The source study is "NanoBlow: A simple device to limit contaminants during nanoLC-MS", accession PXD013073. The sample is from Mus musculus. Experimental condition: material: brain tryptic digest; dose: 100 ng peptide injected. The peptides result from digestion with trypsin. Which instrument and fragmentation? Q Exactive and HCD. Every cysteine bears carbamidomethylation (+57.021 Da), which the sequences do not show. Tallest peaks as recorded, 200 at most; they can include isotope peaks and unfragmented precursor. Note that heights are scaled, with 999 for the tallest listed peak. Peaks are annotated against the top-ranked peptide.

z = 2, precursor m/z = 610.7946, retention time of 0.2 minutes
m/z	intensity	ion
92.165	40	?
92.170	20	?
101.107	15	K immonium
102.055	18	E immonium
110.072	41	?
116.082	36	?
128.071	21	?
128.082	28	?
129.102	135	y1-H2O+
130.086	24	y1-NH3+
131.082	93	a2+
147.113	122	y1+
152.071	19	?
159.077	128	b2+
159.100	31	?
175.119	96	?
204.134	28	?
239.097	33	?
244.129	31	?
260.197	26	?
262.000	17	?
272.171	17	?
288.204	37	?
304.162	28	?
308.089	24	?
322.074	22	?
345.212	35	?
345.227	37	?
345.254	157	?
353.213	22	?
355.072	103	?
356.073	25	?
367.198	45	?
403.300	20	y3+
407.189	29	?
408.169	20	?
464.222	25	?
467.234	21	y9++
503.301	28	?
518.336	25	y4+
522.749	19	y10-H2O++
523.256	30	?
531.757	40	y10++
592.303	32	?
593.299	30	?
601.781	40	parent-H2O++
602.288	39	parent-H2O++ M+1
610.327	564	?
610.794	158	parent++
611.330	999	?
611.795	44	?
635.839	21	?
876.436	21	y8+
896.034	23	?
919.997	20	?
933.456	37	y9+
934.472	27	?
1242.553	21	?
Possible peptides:
* SAEGGDADDKKK	99%
Elemental formula: C48H81N15O22; Calculated mass: 1219.5681 Da; Share of listed intensity explained: 25%; Backbone bonds with an ion: 6 of 11; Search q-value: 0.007; Taxon: Mus musculus; Precursor neutral mass: 1219.575 Da